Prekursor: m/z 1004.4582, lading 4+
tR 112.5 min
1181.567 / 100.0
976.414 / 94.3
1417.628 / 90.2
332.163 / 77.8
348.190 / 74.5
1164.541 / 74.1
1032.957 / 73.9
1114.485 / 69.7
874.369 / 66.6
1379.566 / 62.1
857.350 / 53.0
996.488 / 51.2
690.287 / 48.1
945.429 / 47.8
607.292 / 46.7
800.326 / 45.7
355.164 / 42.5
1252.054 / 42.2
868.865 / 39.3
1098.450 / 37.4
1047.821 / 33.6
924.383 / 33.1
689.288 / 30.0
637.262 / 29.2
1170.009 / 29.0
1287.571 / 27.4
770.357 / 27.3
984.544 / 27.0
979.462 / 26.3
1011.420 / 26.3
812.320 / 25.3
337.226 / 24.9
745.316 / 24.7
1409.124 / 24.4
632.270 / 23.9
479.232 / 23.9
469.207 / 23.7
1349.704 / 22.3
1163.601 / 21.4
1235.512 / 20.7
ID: GGAPQENYGPPIPYAFQYLSQLEDGSHSHEQN[Ammonia-loss]GDGSGK
Est. probability: 30%
Other contenders: GGAPQENYGPPIPYAFQYLSQLEDGSHSHEQ[Ammonia-loss]NGDGSGK (5%)
The fragments leave the site open.
What each peak is (first sequence): internal PYA (332.163) | y4 (348.190) | internal PQE (355.164) | internal PQEN (469.207) | internal PYAF (479.232) | internal PYAFQ (607.292) | internal PQENY (632.270) | b7-NH3 (637.262) | y14++ (690.287) | y8 (745.316) | internal PYAFQY (770.357) | b8-NH3 (800.326) | y16++ (812.320) | b9-NH3 (857.350) | y17++ (868.865) | b9 (874.369) | y18-NH3++ (924.383) | y26+++ (945.429) | y19++ (976.414) | y10 (1011.420) | y20++ (1032.957) | b29+++ (1047.821) | y11 (1098.450) | y21++ (1114.485) | b12-NH3 (1164.541) | y22-NH3++ (1170.009) | b12 (1181.567) | y12 (1235.512) | y23++ (1252.054) | y24++ (1287.571) | y14 (1379.566) | y26-NH3++ (1409.124) | y26++ (1417.628)

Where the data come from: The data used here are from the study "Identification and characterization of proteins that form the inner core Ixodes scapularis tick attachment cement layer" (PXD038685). Organisms in this study: Ixodes scapularis and Oryctolagus cuniculus. Recorded for this sample: extract: urea protein extract, trypsin digest. Peptides were produced with trypsin as the protease. Spectra were acquired on Q Exactive HF.